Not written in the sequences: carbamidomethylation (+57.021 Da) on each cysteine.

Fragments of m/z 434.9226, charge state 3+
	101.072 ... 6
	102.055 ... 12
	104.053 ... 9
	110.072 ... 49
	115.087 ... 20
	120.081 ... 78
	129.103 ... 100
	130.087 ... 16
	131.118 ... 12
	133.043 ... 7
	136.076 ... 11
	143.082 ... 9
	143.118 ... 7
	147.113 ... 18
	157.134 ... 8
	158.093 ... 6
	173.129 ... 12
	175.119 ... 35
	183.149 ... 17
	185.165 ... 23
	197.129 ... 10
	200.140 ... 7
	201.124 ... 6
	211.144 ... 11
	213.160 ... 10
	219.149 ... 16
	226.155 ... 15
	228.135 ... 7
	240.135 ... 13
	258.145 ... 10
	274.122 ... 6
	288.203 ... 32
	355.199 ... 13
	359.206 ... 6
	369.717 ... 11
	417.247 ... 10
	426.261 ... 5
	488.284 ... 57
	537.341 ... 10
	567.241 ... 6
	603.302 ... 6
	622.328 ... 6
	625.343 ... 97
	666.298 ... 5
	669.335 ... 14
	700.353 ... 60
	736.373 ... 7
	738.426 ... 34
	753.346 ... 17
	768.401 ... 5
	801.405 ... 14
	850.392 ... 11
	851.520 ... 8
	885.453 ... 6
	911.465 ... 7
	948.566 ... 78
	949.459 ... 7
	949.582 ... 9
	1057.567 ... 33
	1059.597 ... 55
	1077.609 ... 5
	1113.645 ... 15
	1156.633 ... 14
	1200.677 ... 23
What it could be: {"PKEPILHAELR": "99%"}
PTMs: none | Chemical formula: C59H99N17O16 | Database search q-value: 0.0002 | Precursor neutral mass: 1301.746 Da
Marked peaks: 102.06 [imm E]; 110.07 [imm H]; 158.09 [y1-NH3]; 175.12 [y1]; 183.15 [internal PI-CO]; 211.14 [internal PI]; 226.16 [b2]; 240.14 [internal KE-H2O]; 258.15 [internal KE]; 288.20 [y2]; 355.20 [b3]; 369.72 [y6^2+]; 417.25 [y3]; 426.26 [y7^2+]; 488.28 [y4]; 625.34 [y5]; 738.43 [y6]; 851.52 [y7]; 948.57 [y8]; 1059.60 [y9-H2O]; 1077.61 [y9]

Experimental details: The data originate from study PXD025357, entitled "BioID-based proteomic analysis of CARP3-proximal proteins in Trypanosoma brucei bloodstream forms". Derived from Trypanosoma brucei. Sample conditions: material: cells; time: bloodstream form. Proteins were digested with trypsin. The mass spectrometer was Q Exactive. Fragment peaks have been charge-reduced to 1+ wherever their charge could be determined.